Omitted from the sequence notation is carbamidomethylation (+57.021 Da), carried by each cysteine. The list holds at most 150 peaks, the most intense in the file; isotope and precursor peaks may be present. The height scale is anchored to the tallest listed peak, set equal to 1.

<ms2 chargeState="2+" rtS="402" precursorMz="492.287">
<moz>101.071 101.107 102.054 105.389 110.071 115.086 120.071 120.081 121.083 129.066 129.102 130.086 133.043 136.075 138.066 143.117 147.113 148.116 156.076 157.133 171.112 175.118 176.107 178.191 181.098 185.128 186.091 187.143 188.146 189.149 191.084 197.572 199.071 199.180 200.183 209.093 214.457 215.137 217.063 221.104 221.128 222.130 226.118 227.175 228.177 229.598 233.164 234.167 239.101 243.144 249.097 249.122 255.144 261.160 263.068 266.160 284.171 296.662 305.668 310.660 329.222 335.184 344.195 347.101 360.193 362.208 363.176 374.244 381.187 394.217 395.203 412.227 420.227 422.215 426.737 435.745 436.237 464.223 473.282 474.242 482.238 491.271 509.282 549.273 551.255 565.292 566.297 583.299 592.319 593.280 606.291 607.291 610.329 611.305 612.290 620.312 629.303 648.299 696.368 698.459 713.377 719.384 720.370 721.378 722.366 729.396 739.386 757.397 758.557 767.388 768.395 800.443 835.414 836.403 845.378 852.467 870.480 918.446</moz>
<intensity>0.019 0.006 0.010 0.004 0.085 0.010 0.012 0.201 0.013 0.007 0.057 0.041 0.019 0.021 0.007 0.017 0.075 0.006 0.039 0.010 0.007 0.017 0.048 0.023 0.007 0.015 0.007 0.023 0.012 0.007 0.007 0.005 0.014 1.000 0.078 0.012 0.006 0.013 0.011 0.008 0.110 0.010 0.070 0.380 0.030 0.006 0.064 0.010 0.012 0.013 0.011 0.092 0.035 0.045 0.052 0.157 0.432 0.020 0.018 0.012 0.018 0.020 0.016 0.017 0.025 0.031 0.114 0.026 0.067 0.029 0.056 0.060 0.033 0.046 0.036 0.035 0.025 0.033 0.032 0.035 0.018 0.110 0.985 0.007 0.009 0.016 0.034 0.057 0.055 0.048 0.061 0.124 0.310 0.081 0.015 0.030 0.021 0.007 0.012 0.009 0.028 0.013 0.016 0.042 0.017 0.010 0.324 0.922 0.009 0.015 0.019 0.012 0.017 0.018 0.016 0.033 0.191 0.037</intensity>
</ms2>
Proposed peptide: LLFTPQHK
Probability: 0.99
Could also be: none in contention
Modified residues: none | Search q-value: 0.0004 | Observed mass: 982.559 Da | Stretches of unproven order: none
Assignments: [(147.113, "y1"), (284.171, "y2"), (412.227, "y3"), (509.282, "y4"), (255.144, "y4 2+"), (610.329, "y5"), (305.668, "y5 2+"), (757.397, "y6"), (870.480, "y7"), (435.745, "y7 2+"), (227.175, "b2"), (374.244, "b3"), (129.102, "y1-H2O"), (130.086, "y1-NH3"), (266.160, "y2-H2O"), (394.217, "y3-H2O"), (395.203, "y3-NH3"), (491.271, "y4-H2O"), (592.319, "y5-H2O"), (296.662, "y5-H2O 2+"), (739.386, "y6-H2O"), (852.467, "y7-H2O"), (426.737, "y7-H2O 2+"), (199.180, "a2"), (221.128, "internal-FT-CO"), (226.118, "internal-PQ"), (233.164, "internal-LF-CO"), (249.122, "internal-FT"), (261.160, "internal-LF"), (344.195, "internal-LFT-H2O"), (362.208, "internal-LFT"), (363.176, "internal-PQH"), (464.223, "internal-TPQH"), (101.071, "imm Q"), (101.107, "imm K"), (110.071, "imm H"), (120.081, "imm F"), (121.083, "imm F isotope"), (148.116, "y1 isotope"), (200.183, "a2 isotope"), (222.130, "internal-FT-CO isotope"), (228.177, "b2 isotope"), (234.167, "internal-LF-CO isotope")]

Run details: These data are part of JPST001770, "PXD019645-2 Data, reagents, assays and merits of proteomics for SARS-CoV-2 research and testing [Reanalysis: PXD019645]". Protein digestion was performed with trypsin. Tandem mass spectra were obtained on Orbitrap Fusion Lumos.